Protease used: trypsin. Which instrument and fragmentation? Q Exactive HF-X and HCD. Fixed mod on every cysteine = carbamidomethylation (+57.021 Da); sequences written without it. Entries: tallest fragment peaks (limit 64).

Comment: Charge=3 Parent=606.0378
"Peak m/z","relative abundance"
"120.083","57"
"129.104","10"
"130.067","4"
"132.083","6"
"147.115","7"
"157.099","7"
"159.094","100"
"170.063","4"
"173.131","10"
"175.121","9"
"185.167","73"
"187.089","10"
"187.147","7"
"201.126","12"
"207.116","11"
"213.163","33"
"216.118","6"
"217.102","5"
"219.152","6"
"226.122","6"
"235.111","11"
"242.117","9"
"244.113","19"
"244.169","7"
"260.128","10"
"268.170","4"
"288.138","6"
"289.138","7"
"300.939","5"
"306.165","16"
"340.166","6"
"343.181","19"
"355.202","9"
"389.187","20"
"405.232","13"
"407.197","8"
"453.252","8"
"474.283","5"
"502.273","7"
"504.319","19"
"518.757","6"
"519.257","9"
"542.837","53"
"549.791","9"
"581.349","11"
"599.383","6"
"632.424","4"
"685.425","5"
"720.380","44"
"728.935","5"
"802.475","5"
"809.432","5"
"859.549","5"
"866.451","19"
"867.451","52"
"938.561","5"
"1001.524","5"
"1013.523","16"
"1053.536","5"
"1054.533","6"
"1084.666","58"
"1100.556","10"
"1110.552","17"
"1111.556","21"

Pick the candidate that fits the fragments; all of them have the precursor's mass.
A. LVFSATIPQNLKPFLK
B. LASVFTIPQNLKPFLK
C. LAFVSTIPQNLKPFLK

A: LVFSATIPQNLKPFLK.

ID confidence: 99%
Fragment assignments:
120.083 immonium F
129.104 y1-H2O
147.115 y1
185.167 a2
213.163 b2
242.117 internal SAT-H2O
260.128 internal SAT
340.166 internal PQN
407.197 internal FSAT
453.252 internal IPQN
504.319 y4
542.837 y9^2
581.349 internal PQNLK
599.383 y10^2
632.424 y5
685.425 y12^2
728.935 y13^2
802.475 y14^2
859.549 y7
1084.666 y9